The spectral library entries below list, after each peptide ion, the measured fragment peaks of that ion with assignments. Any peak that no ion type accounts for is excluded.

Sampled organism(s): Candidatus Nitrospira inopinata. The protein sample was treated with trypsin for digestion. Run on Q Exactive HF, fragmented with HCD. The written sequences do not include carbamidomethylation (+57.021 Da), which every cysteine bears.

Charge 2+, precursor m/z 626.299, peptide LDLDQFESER
'910.391' '999' <y7>,
'229.119' '948' <b2>,
'667.306' '754' <y5>,
'795.365' '657' <y6>,
'201.124' '643' <a2>,
'1023.474' '579' <y8>,
'1138.503' '453' <y9>,
'391.194' '403' <y3>,
'520.238' '396' <y4>,
'175.119' '370' <y1>,
'778.338' '331' <y6-NH3>,
'777.354' '138' <y6-H2O>,
'389.180' '131' <y6-H2O++>,
'244.093' '123' <int(DQ)>,
'101.072' '109' <imm(Q)>,
'357.177' '104' <int(LDQ)>,
'344.146' '97' <int(DLD)>,
'457.231' '95' <b4>,
'304.162' '85' <y2>,
'502.227' '81' <y4-H2O>,
'342.203' '80' <b3>,
'893.366' '79' <y7-NH3>,
'120.081' '70' <imm(F)>
Confidence: 99%

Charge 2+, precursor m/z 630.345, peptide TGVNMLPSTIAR
'644.373' '999' <y6>,
'757.458' '289' <y7>,
'1002.541' '248' <y9>,
'888.498' '163' <y8>,
'175.119' '110' <y1>,
'159.077' '106' <b2>,
'258.145' '77' <b3>,
'246.091' '71' <int(NM)>,
'372.188' '68' <b4>,
'503.229' '67' <b5>,
'214.119' '62' <int(VN)>,
'355.162' '50' <b4-NH3>,
'359.175' '49' <int(NML)>,
'486.202' '40' <b5-NH3>,
'627.347' '36' <y6-NH3>,
'218.096' '34' <int(NM-CO)>,
'271.140' '34' <int(GVN)>,
'215.139' '33' <int(TI)>,
'547.322' '32' <y5>,
'187.144' '30' <int(TI-CO)>,
'345.160' '29' <int(VNM)>,
'626.363' '26' <y6-H2O>,
'322.691' '24' <y6++>
Confidence: 99%